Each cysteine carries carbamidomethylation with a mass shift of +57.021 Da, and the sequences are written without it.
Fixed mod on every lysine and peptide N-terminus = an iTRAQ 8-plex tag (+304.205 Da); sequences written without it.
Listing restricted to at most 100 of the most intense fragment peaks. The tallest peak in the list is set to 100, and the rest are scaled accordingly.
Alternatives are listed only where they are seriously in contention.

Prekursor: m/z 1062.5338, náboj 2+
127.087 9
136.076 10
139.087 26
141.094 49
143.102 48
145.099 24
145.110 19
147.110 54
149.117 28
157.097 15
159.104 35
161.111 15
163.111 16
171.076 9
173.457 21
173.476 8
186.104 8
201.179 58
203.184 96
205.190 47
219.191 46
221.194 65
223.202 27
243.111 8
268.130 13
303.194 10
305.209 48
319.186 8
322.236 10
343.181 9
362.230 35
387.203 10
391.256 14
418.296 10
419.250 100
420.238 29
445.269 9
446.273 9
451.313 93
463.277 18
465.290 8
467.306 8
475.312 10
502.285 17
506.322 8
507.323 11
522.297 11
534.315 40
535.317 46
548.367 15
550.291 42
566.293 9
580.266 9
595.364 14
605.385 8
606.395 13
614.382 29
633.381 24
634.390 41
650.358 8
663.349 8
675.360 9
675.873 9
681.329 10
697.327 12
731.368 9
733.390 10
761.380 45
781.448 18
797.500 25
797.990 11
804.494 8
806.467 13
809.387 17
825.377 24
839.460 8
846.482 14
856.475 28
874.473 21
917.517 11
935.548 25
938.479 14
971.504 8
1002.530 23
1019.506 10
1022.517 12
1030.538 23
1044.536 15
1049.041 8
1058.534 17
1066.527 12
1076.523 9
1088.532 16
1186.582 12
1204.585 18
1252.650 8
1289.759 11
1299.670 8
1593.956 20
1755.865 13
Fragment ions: 451.313 [y1 +K] | 614.382 [y2 +Y] | 856.475 [y4 +NQ] | 971.504 [y5 +D] | 1058.534 [y6 +S] | 1186.582 [y7 +Q] | 1299.670 [y8 +L] | 419.250 [b1 +N] | 550.291 [b2 +M] | 697.327 [b3 +M(ox)] | 825.377 [b4 +Q] | 938.479 [b5 +L] | 1066.527 [b6 +Q] | 839.460 [y4-NH3] | 874.473 [b5-CH4SO] | 1002.530 [b6-CH4SO] | 1204.585 [b8-CH4SO] | 391.256 [a1] | 522.297 [a2] | 136.076 [imm(Y)] | 305.209 [intact tag]
First choice: NMM(ox)QLQSDNQYK, good, 95%
Molecular formula: C75[13C]14H146N24[15N]2O29S2 | Monoisotopic mass: 2123.0601 Da | Precursor mass error: -3.3 ppm | Intensity explained: 26% | Cleavages seen: 10 of 11 | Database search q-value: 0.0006

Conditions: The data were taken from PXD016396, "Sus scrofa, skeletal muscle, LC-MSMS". Sampled organism(s): Sus scrofa domesticus. Experimental condition: run type: fraction series; strain: Duroc x Landrace x Large White crossbred; material: longissimus dorsi skeletal muscle; multiplexed diets: control (1.31% lysine), lysine deficiency (0.83% lysine), lysine rescue, pooled reference; fraction: 14. Digestion of the proteins employed trypsin. The mass spectrometer used was Orbitrap Fusion, with HCD as the fragmentation method.